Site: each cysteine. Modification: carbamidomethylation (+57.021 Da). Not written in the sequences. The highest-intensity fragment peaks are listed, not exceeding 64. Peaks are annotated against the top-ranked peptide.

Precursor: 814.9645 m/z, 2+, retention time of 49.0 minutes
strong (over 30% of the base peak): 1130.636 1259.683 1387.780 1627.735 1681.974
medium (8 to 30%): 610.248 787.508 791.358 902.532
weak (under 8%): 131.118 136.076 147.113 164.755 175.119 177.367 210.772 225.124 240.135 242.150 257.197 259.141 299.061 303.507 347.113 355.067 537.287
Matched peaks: 175.119 = y1 | 225.124 = b2-NH3 | 242.150 = b2 | 259.141 = y2-NH3 | 787.508 = y7 | 902.532 = y8 | 1130.636 = y10 | 1259.683 = y11 | 1387.780 = y12
Assignment: LQKELDDATLLLTR - 0.90
Mods: none
Chemical formula: C71H125N19O24
Share of listed intensity explained: 64%
Bonds covered: 6 of 13
Organism: Chlamydomonas reinhardtii
Observed mass: 1627.914 Da
Order not shown by the fragments: L1-Q2, L5-D6, A8-T13

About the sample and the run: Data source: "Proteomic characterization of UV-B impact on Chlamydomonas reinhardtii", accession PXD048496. organism=Chlamydomonas reinhardtii. Experimental condition: material: cells, membrane-enriched pellet; treatment: control (UV-B blocked); time: 16 h; medium: High Salt Medium. Digestion enzyme: trypsin. Data acquired on Q Exactive HF.